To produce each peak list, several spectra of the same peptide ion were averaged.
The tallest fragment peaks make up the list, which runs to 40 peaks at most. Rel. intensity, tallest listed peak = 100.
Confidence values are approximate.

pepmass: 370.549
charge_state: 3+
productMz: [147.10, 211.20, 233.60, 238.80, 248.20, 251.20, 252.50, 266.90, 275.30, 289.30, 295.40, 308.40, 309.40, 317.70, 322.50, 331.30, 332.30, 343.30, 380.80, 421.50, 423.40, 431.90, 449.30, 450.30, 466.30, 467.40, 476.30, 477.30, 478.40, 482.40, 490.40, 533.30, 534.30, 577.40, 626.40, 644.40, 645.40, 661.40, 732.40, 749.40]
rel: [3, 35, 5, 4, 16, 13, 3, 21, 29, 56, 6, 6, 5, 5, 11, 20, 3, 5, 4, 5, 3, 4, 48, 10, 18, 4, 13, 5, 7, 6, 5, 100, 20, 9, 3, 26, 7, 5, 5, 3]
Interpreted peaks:
  147.10 y1 +K
  248.20 y2 +T
  476.30 y4 +DI
  238.80 y4++
  533.30 y5 +G
  661.40 y6 +Q
  331.30 y6++
  380.80 y7++ +V
  251.20 b2 +IH
  449.30 b4 +VV
  577.40 b5 +Q
  289.30 b5++
  317.70 b6++ +G
  749.40 b7 +D
  431.90 b8++ +I
  482.40 b9++ +T
  343.30 y3-H2O
  644.40 y6-NH3
  732.40 b7-NH3
  450.30 b4 isotope
  477.30 y4 isotope
  534.30 y5 isotope
  645.40 y6-NH3 isotope
Peptide candidates:
1. IHVVQGDITK: 0.99
Chemical formula: C49H84N14O15; Calculated monoisotopic mass: 1108.6241 Da; Intensity explained: 70%; Backbone bonds with an ion: 8 of 9; Source protein: O-acetyl-ADP-ribose deacetylase (ymdB, P0A8D6); Residues: 5-14; Protein's organism: Escherichia coli; Order not shown by the fragments: I1-H2

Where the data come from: Sample: Escherichia coli. Fragmentation technique: CID. Fragment tolerance: 0.5 m/z.